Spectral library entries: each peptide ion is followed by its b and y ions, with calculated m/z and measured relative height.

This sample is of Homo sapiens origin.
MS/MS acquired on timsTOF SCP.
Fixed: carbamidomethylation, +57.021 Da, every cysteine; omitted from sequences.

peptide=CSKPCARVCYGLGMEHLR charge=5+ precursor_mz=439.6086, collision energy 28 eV
* 343.1761 42.1% (y5²⁺)
* 425.2619 100.0% (y3)
* 473.2177 44.6% (b4)
* 554.3045 81.8% (y4)
* 560.2465 95.0% (b9²⁺)
* 670.2888 76.9% (b11²⁺)
* 685.3450 71.9% (y5)
* 704.2855 43.8% (b6)
* 742.3665 67.8% (y6)
* 755.3416 52.1% (b13²⁺)
* 781.3900 85.9% (y13²⁺)
* 855.4506 69.4% (y7)
* 912.4720 37.2% (y8)

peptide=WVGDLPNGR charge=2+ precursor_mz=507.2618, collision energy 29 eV
* 443.2361 44.6% (y4)
* 556.3202 100.0% (y5)
* 671.3471 43.9% (y6)
* 728.3686 46.0% (y7)
* 827.4370 36.0% (y8)

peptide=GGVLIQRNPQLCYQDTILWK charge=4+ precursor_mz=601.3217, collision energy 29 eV
* 214.1186 40.1% (b3)
* 327.2027 51.0% (b4)
* 330.7076 43.3% (y5²⁺)
* 446.2762 29.3% (y3)
* 468.2747 55.4% (b9²⁺)
* 532.3040 80.3% (b10²⁺)
* 559.3602 22.3% (y4)
* 588.8460 100.0% (b11²⁺)
* 660.4079 44.6% (y5)
* 775.4349 75.8% (y6)
* 838.4894 39.5% (b8)
* 903.4935 45.2% (y7)
* 935.5421 35.7% (b9)
* 981.9963 15.9% (y15²⁺)

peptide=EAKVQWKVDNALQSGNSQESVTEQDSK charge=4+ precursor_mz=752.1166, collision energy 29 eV
* 477.2303 11.3% (y4)
* 575.7648 56.4% (y10²⁺)
* 599.8144 62.9% (b10²⁺)
* 606.2729 54.1% (y5)
* 619.2808 71.8% (y11²⁺)
* 691.8750 59.7% (b12²⁺)
* 707.3206 52.4% (y6)
* 742.3882 33.1% (b6)
* 755.9042 100.0% (b13²⁺)
* 806.3890 16.1% (y7)
* 812.3583 53.2% (y15²⁺)
* 870.4832 21.0% (b7)
* 884.9525 53.2% (b16²⁺)
* 893.4211 9.7% (y8)
* 1022.4637 60.5% (y9)
* 1150.5222 69.3% (y10)

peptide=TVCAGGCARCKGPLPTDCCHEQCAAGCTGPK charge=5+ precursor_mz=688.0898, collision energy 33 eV
* 244.1656 86.7% (y2)
* 361.1540 67.2% (b3)
* 402.2347 32.7% (y4)
* 619.2868 58.4% (y6)
* 688.3051 95.6% (b13²⁺)
* 690.3239 48.7% (y7)
* 761.3610 29.2% (y8)
* 818.3102 63.7% (y14²⁺)
* 921.3917 56.6% (y9)
* 926.3475 100.0% (y16²⁺)
* 974.8739 11.5% (y17²⁺)
* 1031.4159 71.7% (y18²⁺)
* 1049.4503 42.5% (y10)
* 1108.4530 73.4% (y20²⁺)
* 1315.5518 20.3% (y12)

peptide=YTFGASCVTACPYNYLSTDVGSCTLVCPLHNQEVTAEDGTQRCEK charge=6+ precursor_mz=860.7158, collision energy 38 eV
* 439.7111 75.0% (y7²⁺)
* 469.2082 25.8% (b4)
* 597.2644 46.0% (y10²⁺)
* 627.2773 48.4% (b6)
* 761.8438 42.7% (y13²⁺)
* 787.3080 83.8% (b7)
* 886.3763 39.5% (b8)
* 951.4240 100.0% (y16²⁺)
* 987.4241 51.6% (b9)
* 993.4418 58.9% (y8)
* 1058.4612 8.9% (b10)
* 1136.5077 41.1% (y19²⁺)
* 1186.0419 66.1% (y20²⁺)
* 1218.4918 46.8% (b11)
* 1294.5692 59.7% (y11)

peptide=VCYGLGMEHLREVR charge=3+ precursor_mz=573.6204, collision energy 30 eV
* 260.1064 13.0% (b2)
* 274.1874 7.0% (y2)
* 336.7112 3.5% (y5²⁺)
* 403.2299 3.4% (y3)
* 405.2407 6.1% (y6²⁺)
* 423.1697 3.6% (b3)
* 469.7620 3.4% (y7²⁺)
* 480.1911 4.8% (b4)
* 535.2822 4.8% (y8²⁺)
* 559.3311 1.8% (y4)
* 563.7929 25.8% (y9²⁺)
* 593.2752 1.2% (b5)
* 620.3350 17.8% (y10²⁺)
* 648.8457 63.2% (y11²⁺)
* 650.2966 0.6% (b6)
* 658.8156 2.0% (b11²⁺)
* 672.4152 1.6% (y5)
* 723.3369 1.1% (b12²⁺)
* 730.3774 100.0% (y12²⁺)
* 781.3372 1.6% (b7)
* 809.4741 1.6% (y6)
* 810.3927 37.8% (y13²⁺)
* 938.5167 2.2% (y7)
* 1126.5786 1.5% (y9)

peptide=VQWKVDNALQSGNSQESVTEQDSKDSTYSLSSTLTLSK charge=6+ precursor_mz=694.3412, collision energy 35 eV
* 228.1343 66.0% (b2)
* 347.2289 48.9% (y3)
* 375.2238 46.8% (y7²⁺)
* 448.2766 61.7% (y4)
* 471.2456 46.8% (b8²⁺)
* 591.8170 100.0% (b10²⁺)
* 641.3770 46.8% (b5)
* 662.4083 48.9% (y6)
* 749.4404 43.3% (y7)
* 836.4724 50.3% (y8)
* 941.4839 44.0% (b8)
* 949.5565 24.8% (y9)
* 985.9819 46.1% (b18²⁺)
* 1036.5885 20.6% (y10)
* 1054.5680 27.0% (b9)

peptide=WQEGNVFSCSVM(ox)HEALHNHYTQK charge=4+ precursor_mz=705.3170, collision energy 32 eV
* 315.1452 59.1% (b2)
* 464.2252 100.0% (y7²⁺)
* 539.2824 61.1% (y4)
* 689.3365 81.9% (y11²⁺)
* 790.3842 36.2% (y6)
* 855.9045 73.1% (y14²⁺)
* 979.4358 37.6% (y16²⁺)
* 1052.9700 61.8% (y17²⁺)